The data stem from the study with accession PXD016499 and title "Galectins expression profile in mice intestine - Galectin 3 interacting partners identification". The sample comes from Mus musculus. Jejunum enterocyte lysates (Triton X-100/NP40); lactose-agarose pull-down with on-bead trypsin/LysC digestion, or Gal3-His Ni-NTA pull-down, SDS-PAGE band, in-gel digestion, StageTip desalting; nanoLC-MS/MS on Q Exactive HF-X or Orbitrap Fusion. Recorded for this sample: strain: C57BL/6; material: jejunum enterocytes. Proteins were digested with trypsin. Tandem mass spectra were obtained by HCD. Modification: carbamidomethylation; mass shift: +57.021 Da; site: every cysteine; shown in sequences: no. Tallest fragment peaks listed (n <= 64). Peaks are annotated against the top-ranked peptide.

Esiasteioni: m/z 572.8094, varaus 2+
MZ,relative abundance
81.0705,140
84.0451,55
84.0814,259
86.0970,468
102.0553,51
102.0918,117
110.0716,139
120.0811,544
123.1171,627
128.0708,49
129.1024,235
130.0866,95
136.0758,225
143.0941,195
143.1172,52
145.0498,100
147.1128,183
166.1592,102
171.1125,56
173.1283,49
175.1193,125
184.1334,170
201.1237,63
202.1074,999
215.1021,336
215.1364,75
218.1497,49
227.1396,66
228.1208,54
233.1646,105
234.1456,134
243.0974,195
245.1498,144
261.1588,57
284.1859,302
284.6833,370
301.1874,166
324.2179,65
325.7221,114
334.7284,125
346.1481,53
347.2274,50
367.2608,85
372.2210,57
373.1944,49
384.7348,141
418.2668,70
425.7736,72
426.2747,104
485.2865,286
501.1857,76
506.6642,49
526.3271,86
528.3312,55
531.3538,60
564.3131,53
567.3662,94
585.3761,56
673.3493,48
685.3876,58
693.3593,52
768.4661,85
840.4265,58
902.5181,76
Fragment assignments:
y1 +K	147.1128
y2 +S	234.1456
y3 +I	347.2274
y4 +A	418.2668
y5 +L	531.3538
y8 +EEI	902.5181
b2 +(+26)-SE	243.0974
b4 +EE	501.1857
y1-H2O	129.1024
y1-NH3	130.0866
a2	215.1021
immonium E-H2O	84.0451
immonium K-NH3	84.0814
immonium L/I	86.0970
immonium E	102.0553
Candidate: (+26)-SEEEILAISK (confidence 0.70) or anything else (confidence 0.30)